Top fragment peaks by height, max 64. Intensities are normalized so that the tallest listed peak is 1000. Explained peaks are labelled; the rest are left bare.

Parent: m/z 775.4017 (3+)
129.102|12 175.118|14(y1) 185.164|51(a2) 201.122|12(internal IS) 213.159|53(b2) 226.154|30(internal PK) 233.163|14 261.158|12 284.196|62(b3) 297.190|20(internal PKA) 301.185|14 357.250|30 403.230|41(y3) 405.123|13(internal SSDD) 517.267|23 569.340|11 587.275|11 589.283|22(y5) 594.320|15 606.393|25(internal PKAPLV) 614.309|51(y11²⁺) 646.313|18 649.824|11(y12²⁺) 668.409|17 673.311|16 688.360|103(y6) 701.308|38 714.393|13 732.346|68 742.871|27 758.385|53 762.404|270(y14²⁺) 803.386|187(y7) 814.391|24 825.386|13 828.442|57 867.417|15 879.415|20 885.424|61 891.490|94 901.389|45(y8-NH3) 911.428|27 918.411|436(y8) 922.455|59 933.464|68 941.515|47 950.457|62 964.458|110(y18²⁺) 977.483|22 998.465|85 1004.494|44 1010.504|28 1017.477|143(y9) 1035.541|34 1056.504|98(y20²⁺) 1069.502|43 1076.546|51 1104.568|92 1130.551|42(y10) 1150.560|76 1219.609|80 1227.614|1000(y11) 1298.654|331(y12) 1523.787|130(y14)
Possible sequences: {"VIAISSDDPKAPLVN[Deamidated]DVADVER": "99%"}
Elemental formula: C100H166N26O37; Intensity explained: 69%; Backbone bonds with an ion: 14 of 21; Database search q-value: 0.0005; From protein: inorganic diphosphatase (PPAR00522_LOCUS8667, A0A7S0YIG5)

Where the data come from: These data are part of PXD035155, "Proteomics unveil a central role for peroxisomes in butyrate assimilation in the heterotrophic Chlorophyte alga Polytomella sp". The specimen is from Polytomella sp. SAG 198.80. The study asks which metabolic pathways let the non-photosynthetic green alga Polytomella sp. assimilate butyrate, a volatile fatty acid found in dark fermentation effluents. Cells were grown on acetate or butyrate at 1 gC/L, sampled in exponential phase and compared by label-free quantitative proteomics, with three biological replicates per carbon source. Experimental condition: strain: SAG 198.80; material: cells; medium: HBP medium with butyrate (1 gC/L); time: exponential growth phase. The proteins were cleaved with trypsin. Run on Q Exactive HF.